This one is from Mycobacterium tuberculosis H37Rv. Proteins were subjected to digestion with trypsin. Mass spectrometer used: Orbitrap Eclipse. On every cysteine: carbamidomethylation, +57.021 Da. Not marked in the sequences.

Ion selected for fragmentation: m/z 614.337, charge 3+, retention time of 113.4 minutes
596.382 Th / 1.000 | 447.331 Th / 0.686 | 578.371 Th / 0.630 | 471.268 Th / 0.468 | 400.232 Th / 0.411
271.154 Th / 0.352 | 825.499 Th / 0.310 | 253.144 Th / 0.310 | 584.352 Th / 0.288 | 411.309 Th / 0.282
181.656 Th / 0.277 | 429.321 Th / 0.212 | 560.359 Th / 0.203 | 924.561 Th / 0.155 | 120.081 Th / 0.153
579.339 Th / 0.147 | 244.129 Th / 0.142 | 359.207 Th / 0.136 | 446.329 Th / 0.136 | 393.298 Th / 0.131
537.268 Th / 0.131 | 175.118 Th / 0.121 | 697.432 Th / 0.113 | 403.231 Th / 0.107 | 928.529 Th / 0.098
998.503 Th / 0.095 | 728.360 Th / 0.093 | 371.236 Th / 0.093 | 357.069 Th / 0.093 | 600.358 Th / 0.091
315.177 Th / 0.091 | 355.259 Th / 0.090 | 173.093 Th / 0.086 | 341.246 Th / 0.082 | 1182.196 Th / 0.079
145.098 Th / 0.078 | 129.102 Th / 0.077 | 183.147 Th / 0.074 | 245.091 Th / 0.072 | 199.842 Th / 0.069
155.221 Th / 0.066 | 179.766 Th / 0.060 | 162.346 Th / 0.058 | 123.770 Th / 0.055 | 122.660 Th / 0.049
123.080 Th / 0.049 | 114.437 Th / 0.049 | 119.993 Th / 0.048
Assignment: TAALMAASAEVGALLAGAPR, probability 90%
Formula: C79H137N23O25S
Matched intensity: 26%
Backbone bonds with an ion: 9 of 19
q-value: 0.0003
Protein match: (2E,6E)-farnesyl diphosphate synthase (Rv3398c, P9WKH1)
Location: 202-221
Organism: Mycobacterium tuberculosis
Neutral mass: 1839.989 Da
Assigned peaks: 145.098 -> a2; 173.093 -> b2; 175.118 -> y1; 244.129 -> b3; 400.232 -> y4; 471.268 -> y5; 584.352 -> y6; 697.432 -> y7; 825.499 -> y9; 924.561 -> y10; 998.503 -> b11-H2O